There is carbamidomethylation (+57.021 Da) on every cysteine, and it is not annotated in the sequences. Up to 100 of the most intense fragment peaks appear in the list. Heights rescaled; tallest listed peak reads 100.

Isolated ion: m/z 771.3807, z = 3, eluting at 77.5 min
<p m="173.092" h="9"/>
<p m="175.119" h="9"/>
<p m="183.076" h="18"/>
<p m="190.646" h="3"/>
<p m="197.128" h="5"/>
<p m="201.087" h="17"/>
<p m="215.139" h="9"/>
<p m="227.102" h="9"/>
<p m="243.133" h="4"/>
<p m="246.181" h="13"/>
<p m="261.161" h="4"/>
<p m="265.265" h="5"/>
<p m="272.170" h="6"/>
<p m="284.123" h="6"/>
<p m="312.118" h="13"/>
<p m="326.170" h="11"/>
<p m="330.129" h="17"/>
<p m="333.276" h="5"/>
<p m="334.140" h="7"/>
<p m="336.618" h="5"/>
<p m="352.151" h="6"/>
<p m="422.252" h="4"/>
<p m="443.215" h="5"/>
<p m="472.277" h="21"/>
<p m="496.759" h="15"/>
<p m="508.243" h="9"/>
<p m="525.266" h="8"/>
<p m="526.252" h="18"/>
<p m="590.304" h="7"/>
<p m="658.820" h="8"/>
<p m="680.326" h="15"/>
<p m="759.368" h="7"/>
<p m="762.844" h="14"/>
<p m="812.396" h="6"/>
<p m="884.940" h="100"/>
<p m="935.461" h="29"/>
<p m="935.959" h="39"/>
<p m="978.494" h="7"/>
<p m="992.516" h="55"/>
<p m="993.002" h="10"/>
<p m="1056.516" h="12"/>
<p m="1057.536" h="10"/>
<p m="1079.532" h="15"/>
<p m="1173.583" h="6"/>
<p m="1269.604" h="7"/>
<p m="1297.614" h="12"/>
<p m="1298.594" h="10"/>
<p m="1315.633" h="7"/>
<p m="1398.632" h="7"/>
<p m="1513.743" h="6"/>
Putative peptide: EAELTPENIAAAREESEPEVK
Confidence: fairly high, 90%
Formula: C97H158N26O39
Theoretical neutral mass: 2311.1179 Da
Precursor mass error: +1.0 ppm
Explained intensity: 57%
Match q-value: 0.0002
Order taken from the database: E1-A2, P6-I9, A12-E17, P18-E19, V20-K21
Assigned peaks: a2 (173.092); b2-H2O (183.076); int. LT-H2O (197.128); b2 (201.087); int. LT (215.139); int. PE (227.102); int. EL (243.133); y2 (246.181); b3-H2O (312.118); int. PEV (326.170); b3 (330.129); b4 (443.215); y4 (472.277); int. PENIA (525.266); b5-H2O (526.252); y16^2+ (884.940); y17^2+ (935.461); y17^2+ isotope (935.959); y19^2+ (1056.516); y10 (1173.583); y12 (1315.633)

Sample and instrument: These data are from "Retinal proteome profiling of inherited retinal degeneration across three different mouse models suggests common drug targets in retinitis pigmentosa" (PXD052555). Species sampled: Mus musculus. The sample: material: retina; genotype: Pde6b rd10 homozygous; health: retinitis pigmentosa model; time: postnatal day 38; setting: dark rearing to postnatal day 28, then cyclic light rearing for 9 days; sex: female. Enzyme: trypsin. Acquired on Q Exactive with HCD.